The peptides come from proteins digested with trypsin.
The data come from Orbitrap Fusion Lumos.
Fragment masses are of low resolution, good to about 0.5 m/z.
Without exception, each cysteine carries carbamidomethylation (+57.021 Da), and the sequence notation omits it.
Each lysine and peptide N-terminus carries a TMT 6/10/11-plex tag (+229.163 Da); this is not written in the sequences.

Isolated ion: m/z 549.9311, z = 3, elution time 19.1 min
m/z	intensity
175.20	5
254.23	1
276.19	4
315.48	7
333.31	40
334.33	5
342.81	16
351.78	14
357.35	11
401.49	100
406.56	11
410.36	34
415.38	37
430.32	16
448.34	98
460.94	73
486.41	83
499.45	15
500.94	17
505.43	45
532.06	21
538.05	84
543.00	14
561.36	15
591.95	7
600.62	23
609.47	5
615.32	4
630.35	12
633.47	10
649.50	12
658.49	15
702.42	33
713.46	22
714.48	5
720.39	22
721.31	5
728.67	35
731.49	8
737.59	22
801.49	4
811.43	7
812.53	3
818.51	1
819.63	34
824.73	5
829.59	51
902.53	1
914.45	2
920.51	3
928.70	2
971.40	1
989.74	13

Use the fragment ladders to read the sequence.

For precursor m/z 549.9311 and charge 3+: neutral mass 1646.771 Da.

With water plus a proton (19.018) as the starting point, the y ladder from the C-terminus reads:
y1 175.20: +156.18 = R
y2 276.19: +100.99 = T
y3 333.31: +57.12 = G
y4 448.34: +115.03 = D
y5 561.36: +113.02 = L/I
y7 829.59: +268.23 = a gap consistent with H + M
y8 928.70: +99.11 = V
The last y ion falls 719.08 short of MH+, which corresponds to a gap (residues unknown)

b ions, from the N-terminus, starting at a proton (1.007):
b ion 633.47: +632.46 = a gap (residues unknown)
b ion 720.39: +86.92 = S
b ion 819.63: +99.24 = V
b ion 920.51: +100.88 = T

Across the two ladders, b 920.51 to the complement of y 561.36: 166.92 = a gap (residues unknown)

These steps get as far as [632.46 Da]SVT[166.92 Da]LDGTR, leaving the gaps open. Read L as L or I.

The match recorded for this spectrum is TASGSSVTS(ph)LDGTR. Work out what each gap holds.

632.46 Da is (tmt)-TASGS, whose residues add up to 632.333.
166.92 Da is S(ph), whose residues add up to 166.998.
Whole peptide: calculated 1646.772 Da, measured 1646.771.

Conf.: 0.98
Identified fragments: [(175.20, "y1"), (276.19, "y2"), (333.31, "y3"), (448.34, "y4"), (561.36, "y5"), (829.59, "y7"), (415.38, "y7++"), (928.70, "y8"), (633.47, "b5"), (720.39, "b6"), (819.63, "b7"), (410.36, "b7++"), (920.51, "b8"), (460.94, "b8++"), (658.49, "b11++"), (737.59, "b13++"), (430.32, "y4-H2O"), (630.35, "y6-H3PO4"), (731.49, "y7-H3PO4"), (811.43, "y7-H2O"), (499.45, "y9-H2O++"), (543.00, "y10-H2O++"), (702.42, "b6-H2O"), (801.49, "b7-H2O"), (401.49, "b7-H2O++"), (989.74, "b9-H3PO4"), (591.95, "b10-H2O++"), (609.47, "b11-H3PO4++"), (649.50, "b11-H2O++"), (728.67, "b13-H2O++ or y6"), (721.31, "b6 isotope"), (812.53, "y7-H2O isotope")]